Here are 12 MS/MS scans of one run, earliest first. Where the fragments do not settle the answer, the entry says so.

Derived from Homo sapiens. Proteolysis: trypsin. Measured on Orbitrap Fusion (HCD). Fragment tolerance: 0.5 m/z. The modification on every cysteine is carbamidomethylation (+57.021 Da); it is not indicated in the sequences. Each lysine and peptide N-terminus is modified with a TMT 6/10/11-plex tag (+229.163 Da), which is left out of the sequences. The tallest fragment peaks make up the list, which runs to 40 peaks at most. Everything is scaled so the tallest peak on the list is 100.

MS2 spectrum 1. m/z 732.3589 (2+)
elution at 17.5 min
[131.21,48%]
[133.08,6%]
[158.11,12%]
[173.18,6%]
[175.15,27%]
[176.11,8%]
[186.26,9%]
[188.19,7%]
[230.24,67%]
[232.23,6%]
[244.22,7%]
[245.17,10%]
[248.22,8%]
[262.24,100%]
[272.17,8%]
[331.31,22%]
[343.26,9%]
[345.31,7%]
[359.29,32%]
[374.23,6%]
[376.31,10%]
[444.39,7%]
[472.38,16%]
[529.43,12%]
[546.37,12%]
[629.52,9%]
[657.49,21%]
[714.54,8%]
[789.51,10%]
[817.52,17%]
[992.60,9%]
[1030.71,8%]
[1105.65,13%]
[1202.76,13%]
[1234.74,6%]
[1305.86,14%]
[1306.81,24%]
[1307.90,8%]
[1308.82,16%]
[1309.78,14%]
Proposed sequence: ELGQCVNGDSR (0.99)
Fragment assignments:
ion	m/z
y1-NH3	158.11
y1	175.15
y2-H2O	244.22
y2-NH3	245.17
y2	262.24
a1	331.31
b1	359.29
a2	444.39
b2	472.38
b3	529.43
a4	629.52
b4	657.49
a5 or y7-H2O	789.51
b5	817.52
y9	992.60
b7	1030.71
y10	1105.65
b9	1202.76

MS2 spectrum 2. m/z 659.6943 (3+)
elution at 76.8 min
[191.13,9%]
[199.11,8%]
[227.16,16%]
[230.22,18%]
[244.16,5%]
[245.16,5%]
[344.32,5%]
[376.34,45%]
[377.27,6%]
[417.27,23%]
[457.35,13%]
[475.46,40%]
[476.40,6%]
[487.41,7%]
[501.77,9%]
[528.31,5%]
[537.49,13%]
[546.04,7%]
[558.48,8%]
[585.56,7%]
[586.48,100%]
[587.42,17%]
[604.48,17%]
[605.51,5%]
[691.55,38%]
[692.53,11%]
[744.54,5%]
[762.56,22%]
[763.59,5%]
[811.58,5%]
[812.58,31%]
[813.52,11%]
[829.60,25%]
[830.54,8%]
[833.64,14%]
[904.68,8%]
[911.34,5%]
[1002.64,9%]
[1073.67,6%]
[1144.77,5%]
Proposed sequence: SASNTAAEFGEPLPK (0.35); alternatively FVPAEM[Oxidation]GTHTVSVK (0.15)
Fragment assignments for the leading candidate:
ion	m/z
y1	376.34
y1 iso1	377.27
b3-H2O	457.35
b3	475.46
b3 iso1	476.40
b9-H2O^2+	546.04
y3	586.48
y3 iso1	587.42
y5	812.58
y5 iso1	813.52

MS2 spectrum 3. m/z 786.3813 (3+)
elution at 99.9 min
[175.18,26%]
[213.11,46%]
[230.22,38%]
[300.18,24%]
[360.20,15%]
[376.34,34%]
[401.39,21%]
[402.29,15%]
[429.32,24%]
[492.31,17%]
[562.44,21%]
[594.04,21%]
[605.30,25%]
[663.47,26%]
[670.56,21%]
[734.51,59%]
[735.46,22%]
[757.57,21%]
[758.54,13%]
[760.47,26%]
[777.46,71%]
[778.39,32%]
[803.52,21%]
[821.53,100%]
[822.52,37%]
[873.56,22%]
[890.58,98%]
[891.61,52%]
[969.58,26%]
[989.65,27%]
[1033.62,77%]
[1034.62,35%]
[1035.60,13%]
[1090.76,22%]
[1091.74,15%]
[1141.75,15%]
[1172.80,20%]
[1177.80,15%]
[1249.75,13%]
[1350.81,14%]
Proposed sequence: DM[Oxidation]LESPDFSTVLNTCLNR (0.99)
Fragment assignments:
ion	m/z
y1	175.18
b2	492.31
y4	562.44
b3	605.30
y5	663.47
b4 or b11^2+	734.51
y6	777.46
y6 iso1	778.39
b5-H2O or y14-H2O^2+	803.52
b5	821.53
b5 iso1	822.52
y7-NH3	873.56
y7	890.58
y7 iso1	891.61
b15-H2O^2+	969.58
y8	989.65
b7	1033.62
b7 iso1	1034.62
y9	1090.76
y9 iso1	1091.74
y10	1177.80
b9-H2O	1249.75
b10-H2O	1350.81

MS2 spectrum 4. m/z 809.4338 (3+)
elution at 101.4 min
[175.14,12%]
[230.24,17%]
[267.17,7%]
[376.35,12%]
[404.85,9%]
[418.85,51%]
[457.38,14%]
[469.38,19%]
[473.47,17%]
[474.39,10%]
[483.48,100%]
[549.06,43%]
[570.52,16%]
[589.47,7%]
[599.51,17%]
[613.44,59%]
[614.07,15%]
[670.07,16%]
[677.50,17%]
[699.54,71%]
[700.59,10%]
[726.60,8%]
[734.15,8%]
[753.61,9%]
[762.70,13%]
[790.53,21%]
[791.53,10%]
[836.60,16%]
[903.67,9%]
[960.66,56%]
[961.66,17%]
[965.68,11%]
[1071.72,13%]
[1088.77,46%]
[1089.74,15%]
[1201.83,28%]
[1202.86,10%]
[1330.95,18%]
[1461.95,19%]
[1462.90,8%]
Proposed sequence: QVLEHEMEIQGLLQSVSTR (0.99)
Fragment assignments:
ion	m/z
y1	175.14
b5^2+	418.85
b2	457.38
b6^2+	483.48
b7^2+	549.06
b3	570.52
b8^2+	613.44
b9^2+	670.07
y6	677.50
b4	699.54
b4 iso1	700.59
b10^2+	734.15
b11-H2O^2+	753.61
b11^2+	762.70
y7	790.53
y7 iso1	791.53
b5	836.60
y8	903.67
y9	960.66
y9 iso1	961.66
b6	965.68
y10-NH3	1071.72
y10	1088.77
y10 iso1	1089.74
y11	1201.83
y11 iso1	1202.86
y12	1330.95
y13	1461.95
y13 iso1	1462.90

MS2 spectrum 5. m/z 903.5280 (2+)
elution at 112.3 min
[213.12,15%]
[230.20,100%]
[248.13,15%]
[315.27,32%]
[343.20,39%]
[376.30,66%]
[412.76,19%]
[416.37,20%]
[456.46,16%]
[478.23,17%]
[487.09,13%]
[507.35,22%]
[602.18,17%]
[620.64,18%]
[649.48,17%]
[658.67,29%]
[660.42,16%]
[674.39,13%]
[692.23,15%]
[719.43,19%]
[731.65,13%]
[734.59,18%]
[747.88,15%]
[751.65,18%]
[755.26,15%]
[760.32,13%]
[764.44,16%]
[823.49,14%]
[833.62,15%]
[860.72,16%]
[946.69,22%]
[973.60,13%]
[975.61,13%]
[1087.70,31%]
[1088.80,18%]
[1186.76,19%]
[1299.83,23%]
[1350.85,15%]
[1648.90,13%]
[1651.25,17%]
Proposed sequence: LLSDSDLNVLMK (0.99)
Fragment assignments:
ion	m/z
a1	315.27
b1	343.20
y1	376.30
b2	456.46
y2	507.35
y3	620.64
b4	658.67
y4	719.43
y5	833.62
b6	860.72
y6	946.69
b7	973.60
b8	1087.70
b8 iso1	1088.80
b9	1186.76
b10	1299.83
y10	1350.85

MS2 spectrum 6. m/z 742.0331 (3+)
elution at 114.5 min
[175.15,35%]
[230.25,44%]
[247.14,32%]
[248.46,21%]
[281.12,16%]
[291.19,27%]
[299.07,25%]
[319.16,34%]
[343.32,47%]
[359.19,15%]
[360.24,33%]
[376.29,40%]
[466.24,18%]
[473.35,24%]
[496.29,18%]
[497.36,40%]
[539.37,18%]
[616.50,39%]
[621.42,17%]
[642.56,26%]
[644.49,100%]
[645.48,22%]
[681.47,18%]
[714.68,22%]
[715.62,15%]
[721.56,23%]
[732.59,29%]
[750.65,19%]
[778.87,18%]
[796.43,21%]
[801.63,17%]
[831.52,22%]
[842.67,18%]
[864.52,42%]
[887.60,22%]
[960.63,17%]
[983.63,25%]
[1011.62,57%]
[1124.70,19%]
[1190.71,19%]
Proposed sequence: LPGFPTQDDEVMM[Oxidation]LTER (0.45); alternatively LPGFPTQDDEVM[Oxidation]MLTER (0.40)
Fragment assignments for the leading candidate:
ion	m/z
y1	175.15
b1	343.32
b3	497.36
a4	616.50
b4	644.49
b4 iso1	645.48
y6	796.43
b6	842.67
y14^2+	864.52

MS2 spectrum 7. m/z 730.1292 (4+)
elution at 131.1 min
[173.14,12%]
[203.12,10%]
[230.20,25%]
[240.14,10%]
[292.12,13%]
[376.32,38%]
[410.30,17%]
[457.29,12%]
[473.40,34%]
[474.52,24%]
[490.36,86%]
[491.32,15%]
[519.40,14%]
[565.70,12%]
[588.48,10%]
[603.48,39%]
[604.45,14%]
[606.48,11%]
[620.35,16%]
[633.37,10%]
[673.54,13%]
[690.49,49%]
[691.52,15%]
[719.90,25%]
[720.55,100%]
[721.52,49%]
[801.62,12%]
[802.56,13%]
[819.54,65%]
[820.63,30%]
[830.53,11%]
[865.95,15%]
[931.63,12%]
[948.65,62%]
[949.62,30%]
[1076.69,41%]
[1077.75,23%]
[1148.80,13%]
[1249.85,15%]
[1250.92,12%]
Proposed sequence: TSTSNVEQYQAMVTSLEESLNK (0.99)
Fragment assignments:
ion	m/z
y1	376.32
y5^2+ or b6^2+	410.30
y2-NH3	473.40
y2	490.36
y2 iso1	491.32
b3	519.40
b4-H2O	588.48
y3	603.48
y3 iso1	604.45
b4	606.48
b9^2+	620.35
y4-NH3	673.54
y4	690.49
y4 iso1	691.52
b11^2+	719.90
b6-H2O or y5-H2O	801.62
y5-NH3 or b6-NH3	802.56
y5 or b6	819.54
y6-NH3 or b7-NH3	931.63
y6	948.65
y6 iso1	949.62
b8	1076.69
b8 iso1	1077.75
y8	1148.80
y9	1249.85

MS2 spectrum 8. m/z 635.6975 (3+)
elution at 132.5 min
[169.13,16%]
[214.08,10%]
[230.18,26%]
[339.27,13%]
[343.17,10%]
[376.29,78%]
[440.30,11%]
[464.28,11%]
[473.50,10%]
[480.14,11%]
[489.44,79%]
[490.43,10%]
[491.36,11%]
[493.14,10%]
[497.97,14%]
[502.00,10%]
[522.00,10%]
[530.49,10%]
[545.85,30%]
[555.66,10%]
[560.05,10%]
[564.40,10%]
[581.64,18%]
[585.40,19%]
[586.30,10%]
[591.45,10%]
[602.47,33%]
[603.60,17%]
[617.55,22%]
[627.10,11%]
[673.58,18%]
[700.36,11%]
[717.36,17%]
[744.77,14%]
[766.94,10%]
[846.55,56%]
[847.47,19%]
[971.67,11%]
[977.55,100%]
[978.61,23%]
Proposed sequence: DSLGDEMLAAALLK (0.99)
Fragment assignments:
ion	m/z
y1	376.29
y2	489.44
y2 iso1	490.43
y8^2+	530.49
b8^2+	545.85
b9^2+	581.64
y3 or b4	602.47
y4	673.58
b5	717.36
y5	744.77
b6	846.55
b6 iso1	847.47
b7	977.55
b7 iso1	978.61

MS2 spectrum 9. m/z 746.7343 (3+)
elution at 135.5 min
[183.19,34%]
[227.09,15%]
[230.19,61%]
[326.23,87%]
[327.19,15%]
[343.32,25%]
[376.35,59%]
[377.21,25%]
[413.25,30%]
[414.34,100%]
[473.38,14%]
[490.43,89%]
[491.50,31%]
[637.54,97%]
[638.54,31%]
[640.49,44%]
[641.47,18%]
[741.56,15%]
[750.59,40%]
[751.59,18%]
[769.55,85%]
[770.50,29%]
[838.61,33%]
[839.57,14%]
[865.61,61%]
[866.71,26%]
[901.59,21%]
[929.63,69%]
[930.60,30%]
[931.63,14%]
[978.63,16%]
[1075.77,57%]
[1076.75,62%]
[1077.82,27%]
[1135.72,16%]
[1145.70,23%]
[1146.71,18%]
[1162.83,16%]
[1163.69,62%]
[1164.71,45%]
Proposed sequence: LAPEECFSPLDLFNK (0.99)
Fragment assignments:
ion	m/z
b1	343.32
y1	376.35
b2	414.34
y2-NH3	473.38
y2	490.43
y2 iso1	491.50
y3	637.54
y3 iso1	638.54
b4	640.49
b4 iso1	641.47
a5	741.56
y4	750.59
y4 iso1	751.59
b5	769.55
b5 iso1	770.50
y5	865.61
y5 iso1	866.71
a6	901.59
b6	929.63
b6 iso1	930.60
y6	978.63
y7	1075.77
b7	1076.75
b7 iso1	1077.82
a8	1135.72
b8-H2O	1145.70
b8-H2O iso1	1146.71
y8	1162.83
b8	1163.69
b8 iso1	1164.71

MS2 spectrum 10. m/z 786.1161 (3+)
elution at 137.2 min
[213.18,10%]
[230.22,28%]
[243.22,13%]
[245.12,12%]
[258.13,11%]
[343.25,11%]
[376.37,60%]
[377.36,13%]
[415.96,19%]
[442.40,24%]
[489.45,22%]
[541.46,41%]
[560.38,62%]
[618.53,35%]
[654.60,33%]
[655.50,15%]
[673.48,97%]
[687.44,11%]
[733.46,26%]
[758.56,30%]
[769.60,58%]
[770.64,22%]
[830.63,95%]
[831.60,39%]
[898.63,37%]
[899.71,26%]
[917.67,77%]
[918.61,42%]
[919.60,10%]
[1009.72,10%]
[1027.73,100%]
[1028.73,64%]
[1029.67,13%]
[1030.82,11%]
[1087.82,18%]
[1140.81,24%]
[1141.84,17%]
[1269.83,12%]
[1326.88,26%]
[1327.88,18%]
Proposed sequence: LVVLDEELEGISPDELK (0.99)
Fragment assignments:
ion	m/z
b1	343.25
y1	376.37
y1 iso1	377.36
y5^2+	415.96
b2	442.40
y2	489.45
b3	541.46
y3	618.53
b4	654.60
b4 iso1	655.50
y4	733.46
b5	769.60
b5 iso1	770.64
y5	830.63
y5 iso1	831.60
b6	898.63
b6 iso1	899.71
y6	917.67
y6 iso1	918.61
b7-H2O	1009.72
b7	1027.73
b7 iso1	1028.73
y8	1087.82
b8	1140.81
b8 iso1	1141.84
b9	1269.83
b10	1326.88
b10 iso1	1327.88

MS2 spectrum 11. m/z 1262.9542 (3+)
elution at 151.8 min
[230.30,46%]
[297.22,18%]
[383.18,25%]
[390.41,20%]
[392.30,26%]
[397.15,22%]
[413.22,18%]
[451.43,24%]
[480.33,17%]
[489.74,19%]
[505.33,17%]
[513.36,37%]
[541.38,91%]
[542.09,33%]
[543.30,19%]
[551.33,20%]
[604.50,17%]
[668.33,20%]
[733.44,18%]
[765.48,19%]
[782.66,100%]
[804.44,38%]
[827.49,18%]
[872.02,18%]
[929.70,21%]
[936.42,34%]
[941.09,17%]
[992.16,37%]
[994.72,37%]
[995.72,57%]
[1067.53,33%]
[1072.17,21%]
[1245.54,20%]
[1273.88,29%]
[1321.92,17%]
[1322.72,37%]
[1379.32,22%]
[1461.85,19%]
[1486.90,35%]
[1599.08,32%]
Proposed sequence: DPVPSGFSAGEVLIPLADEYDPM[Oxidation]FPNDYEK (0.90)
Fragment assignments:
ion	m/z
y2	505.33
a3	513.36
b3	541.38
y3	668.33
b6	782.66
b7	929.70
y6	994.72
b11	1273.88
b14	1599.08

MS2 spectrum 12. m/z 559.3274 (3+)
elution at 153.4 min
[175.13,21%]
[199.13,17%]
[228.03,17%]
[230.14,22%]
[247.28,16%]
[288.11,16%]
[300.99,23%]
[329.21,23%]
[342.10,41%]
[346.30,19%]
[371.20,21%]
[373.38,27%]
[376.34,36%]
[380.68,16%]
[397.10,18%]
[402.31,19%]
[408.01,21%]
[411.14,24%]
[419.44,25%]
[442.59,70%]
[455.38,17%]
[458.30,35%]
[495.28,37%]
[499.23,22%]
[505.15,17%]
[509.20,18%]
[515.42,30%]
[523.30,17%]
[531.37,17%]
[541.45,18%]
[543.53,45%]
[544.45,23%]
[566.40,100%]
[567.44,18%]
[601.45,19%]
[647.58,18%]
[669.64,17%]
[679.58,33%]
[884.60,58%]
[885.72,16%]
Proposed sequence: VITPEDLLFLMR (0.99)
Fragment assignments:
ion	m/z
y1	175.13
b1	329.21
y6^2+	397.10
y3-NH3	402.31
y3	419.44
b2 or b6^2+	442.59
a3	515.42
b3	543.53
y4	566.40
y5	679.58
b6	884.60
b6 iso1	885.72